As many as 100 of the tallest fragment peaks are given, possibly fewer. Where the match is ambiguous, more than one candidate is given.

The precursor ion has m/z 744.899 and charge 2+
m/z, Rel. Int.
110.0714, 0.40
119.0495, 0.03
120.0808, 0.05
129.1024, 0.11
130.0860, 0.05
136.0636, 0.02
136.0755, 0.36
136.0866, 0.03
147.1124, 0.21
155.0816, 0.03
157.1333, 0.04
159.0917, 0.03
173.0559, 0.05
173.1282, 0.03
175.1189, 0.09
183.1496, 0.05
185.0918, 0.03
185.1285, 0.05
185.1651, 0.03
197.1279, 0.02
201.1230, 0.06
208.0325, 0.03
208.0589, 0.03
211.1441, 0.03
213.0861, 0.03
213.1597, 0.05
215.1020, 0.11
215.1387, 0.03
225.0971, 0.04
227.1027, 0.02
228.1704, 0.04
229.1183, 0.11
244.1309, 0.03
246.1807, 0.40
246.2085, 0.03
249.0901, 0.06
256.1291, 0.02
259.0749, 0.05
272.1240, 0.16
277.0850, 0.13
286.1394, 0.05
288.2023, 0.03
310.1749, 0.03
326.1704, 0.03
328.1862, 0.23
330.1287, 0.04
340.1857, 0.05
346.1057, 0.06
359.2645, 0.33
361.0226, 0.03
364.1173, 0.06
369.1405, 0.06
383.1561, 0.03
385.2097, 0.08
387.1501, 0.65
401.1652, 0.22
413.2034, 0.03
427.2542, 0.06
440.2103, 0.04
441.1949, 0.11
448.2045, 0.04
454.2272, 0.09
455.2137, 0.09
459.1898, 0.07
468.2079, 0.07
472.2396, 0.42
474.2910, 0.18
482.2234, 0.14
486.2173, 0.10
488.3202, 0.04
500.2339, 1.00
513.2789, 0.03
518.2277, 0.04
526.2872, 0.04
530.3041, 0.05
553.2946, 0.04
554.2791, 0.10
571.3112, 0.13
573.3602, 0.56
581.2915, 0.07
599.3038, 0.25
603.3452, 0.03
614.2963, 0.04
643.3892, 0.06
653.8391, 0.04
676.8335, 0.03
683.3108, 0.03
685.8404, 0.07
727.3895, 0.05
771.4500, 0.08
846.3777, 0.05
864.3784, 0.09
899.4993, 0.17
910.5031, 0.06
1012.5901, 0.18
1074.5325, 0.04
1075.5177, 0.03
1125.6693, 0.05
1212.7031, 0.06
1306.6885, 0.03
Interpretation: M[+15.9949]ESIIQQINQLR (prob. 90%)
Modified residues: oxidation on M1
Molecular formula: C62H109N19O21S
Intensity explained: 13%
Bonds covered: 9 of 11
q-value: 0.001
Precursor neutral mass: 1487.783 Da
Order not shown by the fragments: M1-E2, N9-Q10
Marked peaks: 175.12 y1; 288.20 y2; 530.30 y4; 643.39 y5; 771.45 y6; 899.50 y7; 1012.59 y8; 1125.67 y9; 1212.70 y10; 277.09 b2; 364.12 b3; 513.28 y4-NH3; 213.09 b2-CH4SO; 259.07 b2-H2O; 346.11 b3-H2O; 413.20 b4-CH4SO; 459.19 b4-H2O; 526.29 b5-CH4SO; 249.09 a2

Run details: Protease for the digest: trypsin. Acquired on Q Exactive with HCD.